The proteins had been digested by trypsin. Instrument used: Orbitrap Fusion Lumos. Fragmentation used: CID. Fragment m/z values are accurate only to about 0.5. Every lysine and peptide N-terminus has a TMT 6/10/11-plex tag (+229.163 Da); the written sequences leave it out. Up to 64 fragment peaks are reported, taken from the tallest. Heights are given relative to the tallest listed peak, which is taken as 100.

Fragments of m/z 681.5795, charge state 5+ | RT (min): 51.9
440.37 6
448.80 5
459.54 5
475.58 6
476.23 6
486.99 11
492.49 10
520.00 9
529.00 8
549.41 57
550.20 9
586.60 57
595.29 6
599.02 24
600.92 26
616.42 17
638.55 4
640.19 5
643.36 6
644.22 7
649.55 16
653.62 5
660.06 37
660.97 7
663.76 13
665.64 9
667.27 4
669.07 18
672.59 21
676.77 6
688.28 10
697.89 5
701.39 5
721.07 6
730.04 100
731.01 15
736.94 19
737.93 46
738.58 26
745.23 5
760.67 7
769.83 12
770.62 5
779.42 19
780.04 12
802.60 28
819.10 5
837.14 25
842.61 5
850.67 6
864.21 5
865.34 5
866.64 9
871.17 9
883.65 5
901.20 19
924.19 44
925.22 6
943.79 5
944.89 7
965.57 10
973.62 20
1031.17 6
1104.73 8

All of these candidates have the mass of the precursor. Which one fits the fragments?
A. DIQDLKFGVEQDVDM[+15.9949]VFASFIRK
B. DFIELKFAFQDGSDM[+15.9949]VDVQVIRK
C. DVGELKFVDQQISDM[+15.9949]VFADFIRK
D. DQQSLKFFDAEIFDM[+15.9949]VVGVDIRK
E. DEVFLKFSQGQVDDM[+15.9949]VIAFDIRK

Candidate A, DIQDLKFGVEQDVDM[+15.9949]VFASFIRK. Series b and y, matched ions: 29 for A, 4 for B, 2 for C, 7 for D and 6 for E.

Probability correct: 99%
Peak annotations: y7(2+) 549.41, y8(2+) 599.02, y9(2+) 672.59, y10(2+) 730.04, y11(2+) 779.42, y12(2+) 837.14, y13(2+) 901.20, y14(2+) 965.57, b4 701.39, b6(2+) 586.60, b7(2+) 660.06, b9(2+) 737.93, b10(2+) 802.60, b11(2+) 866.64, b12(2+) 924.19, b13(2+) 973.62, b14(2+) 1031.17, b15(2+) 1104.73